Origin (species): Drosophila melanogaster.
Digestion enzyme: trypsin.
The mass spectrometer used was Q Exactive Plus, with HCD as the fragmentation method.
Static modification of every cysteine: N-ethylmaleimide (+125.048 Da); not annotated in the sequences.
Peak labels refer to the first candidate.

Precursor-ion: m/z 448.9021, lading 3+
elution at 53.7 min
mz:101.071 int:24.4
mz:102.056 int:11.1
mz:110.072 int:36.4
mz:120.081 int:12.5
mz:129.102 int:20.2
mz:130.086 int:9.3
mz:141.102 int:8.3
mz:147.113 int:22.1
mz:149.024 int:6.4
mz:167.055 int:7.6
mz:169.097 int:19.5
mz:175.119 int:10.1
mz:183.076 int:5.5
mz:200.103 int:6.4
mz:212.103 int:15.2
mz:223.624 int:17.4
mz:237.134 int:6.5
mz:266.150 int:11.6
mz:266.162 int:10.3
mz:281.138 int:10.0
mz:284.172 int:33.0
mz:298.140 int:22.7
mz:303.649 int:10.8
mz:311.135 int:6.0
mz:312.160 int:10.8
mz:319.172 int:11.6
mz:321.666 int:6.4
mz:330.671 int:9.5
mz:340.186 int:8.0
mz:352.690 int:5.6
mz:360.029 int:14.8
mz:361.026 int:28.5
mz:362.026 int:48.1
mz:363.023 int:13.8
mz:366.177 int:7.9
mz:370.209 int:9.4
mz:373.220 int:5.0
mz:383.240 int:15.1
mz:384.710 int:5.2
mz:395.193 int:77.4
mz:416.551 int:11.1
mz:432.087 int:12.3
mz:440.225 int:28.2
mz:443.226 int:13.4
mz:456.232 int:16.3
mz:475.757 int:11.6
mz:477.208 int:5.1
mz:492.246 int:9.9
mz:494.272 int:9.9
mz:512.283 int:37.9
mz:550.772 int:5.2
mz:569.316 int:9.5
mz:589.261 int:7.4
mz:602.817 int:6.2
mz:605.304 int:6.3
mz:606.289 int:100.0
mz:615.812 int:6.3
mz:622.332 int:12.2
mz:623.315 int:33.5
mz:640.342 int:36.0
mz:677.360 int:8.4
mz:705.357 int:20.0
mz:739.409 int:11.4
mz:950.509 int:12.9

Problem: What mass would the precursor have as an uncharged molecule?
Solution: 1343.684 Da, obtained as 3 × (m/z − 1.00728).

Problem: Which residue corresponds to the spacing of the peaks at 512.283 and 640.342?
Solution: Measured gap 128.059 versus residue mass 128.059: a match to glutamine (Q).

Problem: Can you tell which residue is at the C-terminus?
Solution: Lysine, K.

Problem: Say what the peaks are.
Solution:
147.113  y1 +K
284.172  y2 +H
383.240  y3 +V
512.283  y4 +E
640.342  y5 +Q
739.409  y6 +V
370.209  y6^2+
950.509  y8 +PN
475.757  y8^2+
416.551  y11^3+ +PAE
266.150  b3 +PPA
395.193  b4 +E
492.246  b5 +P
606.289  b6 +N
705.357  b7 +V
129.102  y1-18
130.086  y1-17
266.162  y2-18
494.272  y4-18
622.332  y5-18
623.315  y5-17
312.160  y5-17^2+
615.812  y11-17^2+
589.261  b6-17
677.360  a7
443.226  prec-17^3+
141.102  int(PA-28)
169.097  int(PA)
212.103  int(PN)
237.134  int(VH)
298.140  int(PAE)
366.177  int(EVH)
101.071  Imm-Q
102.056  Imm-E
110.072  Imm-H

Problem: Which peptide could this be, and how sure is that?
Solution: PPAEPNVQEVHK
Estimated confidence: very strong, 99%
Also possible: none found